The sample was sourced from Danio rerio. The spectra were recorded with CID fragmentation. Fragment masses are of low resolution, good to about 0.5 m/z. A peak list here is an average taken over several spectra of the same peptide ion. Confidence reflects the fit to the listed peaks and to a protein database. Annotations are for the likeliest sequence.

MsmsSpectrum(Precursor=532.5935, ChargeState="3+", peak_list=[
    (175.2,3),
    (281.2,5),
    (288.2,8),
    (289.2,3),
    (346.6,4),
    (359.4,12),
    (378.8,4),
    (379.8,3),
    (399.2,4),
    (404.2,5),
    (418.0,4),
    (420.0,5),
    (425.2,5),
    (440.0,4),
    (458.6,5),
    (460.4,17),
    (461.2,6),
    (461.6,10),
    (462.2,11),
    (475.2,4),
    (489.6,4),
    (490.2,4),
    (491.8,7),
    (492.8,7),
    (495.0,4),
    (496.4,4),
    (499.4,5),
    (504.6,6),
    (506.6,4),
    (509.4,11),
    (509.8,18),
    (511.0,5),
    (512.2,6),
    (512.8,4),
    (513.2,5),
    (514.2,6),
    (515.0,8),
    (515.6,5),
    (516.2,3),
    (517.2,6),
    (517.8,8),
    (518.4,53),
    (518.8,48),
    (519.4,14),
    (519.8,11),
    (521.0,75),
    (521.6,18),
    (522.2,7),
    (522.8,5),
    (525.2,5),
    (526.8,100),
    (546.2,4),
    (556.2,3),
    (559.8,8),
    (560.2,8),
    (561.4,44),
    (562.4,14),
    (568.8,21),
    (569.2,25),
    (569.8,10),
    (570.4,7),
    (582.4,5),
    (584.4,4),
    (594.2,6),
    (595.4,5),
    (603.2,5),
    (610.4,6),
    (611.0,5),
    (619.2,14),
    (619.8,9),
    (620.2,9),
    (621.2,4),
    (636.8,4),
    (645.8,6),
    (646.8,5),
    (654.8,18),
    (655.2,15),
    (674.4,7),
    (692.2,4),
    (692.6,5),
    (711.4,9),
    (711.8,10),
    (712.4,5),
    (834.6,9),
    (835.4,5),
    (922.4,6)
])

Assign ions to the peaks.
175.2	y1
288.2	y2
359.4	y3
460.4	y4
561.4	y5
922.4	b9
518.4	b10++
569.2	b11++
619.2	b12++
654.8	b13++
711.8	b14++
509.4	b10-H2O++
526.8	precursor-H2O+++
461.2	y4 iso1
562.4	y5 iso1

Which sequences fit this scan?
GHVDPGEDDLTTALR [99%]

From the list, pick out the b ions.
b9, b10, b11, b12, b13 and b14.

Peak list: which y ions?
y1, y2, y3, y4 and y5.